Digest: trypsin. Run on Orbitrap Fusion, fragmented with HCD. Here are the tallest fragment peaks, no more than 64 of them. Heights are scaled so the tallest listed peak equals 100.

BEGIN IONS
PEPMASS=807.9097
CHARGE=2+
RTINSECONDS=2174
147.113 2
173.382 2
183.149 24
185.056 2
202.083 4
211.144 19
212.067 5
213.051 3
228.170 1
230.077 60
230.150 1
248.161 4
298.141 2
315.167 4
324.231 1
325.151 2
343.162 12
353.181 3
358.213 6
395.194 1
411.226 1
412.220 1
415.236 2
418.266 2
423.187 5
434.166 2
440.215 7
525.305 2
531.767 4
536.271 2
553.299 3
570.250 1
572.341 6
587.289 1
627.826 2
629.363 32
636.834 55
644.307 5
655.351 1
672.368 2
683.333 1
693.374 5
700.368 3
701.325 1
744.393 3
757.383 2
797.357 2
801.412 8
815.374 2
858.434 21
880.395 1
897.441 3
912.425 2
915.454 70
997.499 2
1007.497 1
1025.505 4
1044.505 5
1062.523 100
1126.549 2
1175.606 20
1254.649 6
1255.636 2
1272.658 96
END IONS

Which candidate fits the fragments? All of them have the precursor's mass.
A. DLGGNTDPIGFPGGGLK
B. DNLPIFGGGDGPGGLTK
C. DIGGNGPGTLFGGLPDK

Option: B; peptide: DNLPIFGGGDGPGGLTK. b and y ions matched: 4 for A, 21 for B and 4 for C.

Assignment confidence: very strong, 99%
Explained peaks:
mz,ion
147.113,y1+
183.149,internal LP-CO
202.083,a2+
211.144,internal LP
212.067,b2-H2O+
213.051,b2-NH3+
230.077,b2+
230.150,y2-H2O+
248.161,y2+
315.167,a3+
324.231,internal LPI
325.151,b3-H2O+
343.162,b3+
358.213,internal PIF
412.220,a4+
415.236,internal PIFG
418.266,y4+
423.187,b4-NH3+
440.215,b4+
525.305,a5+
531.767,y12++
536.271,b5-NH3+
553.299,b5+
572.341,y6+
627.826,y14-H2O++
629.363,y7+
636.834,y14++
672.368,a6+
693.374,y15++
700.368,b6+
744.393,y8+
757.383,b7+
801.412,y9+
858.434,y10+
897.441,y11-H2O+
915.454,y11+
1044.505,y12-H2O+
1062.523,y12+
1175.606,y13+
1254.649,y14-H2O+
1255.636,y14-NH3+
1272.658,y14+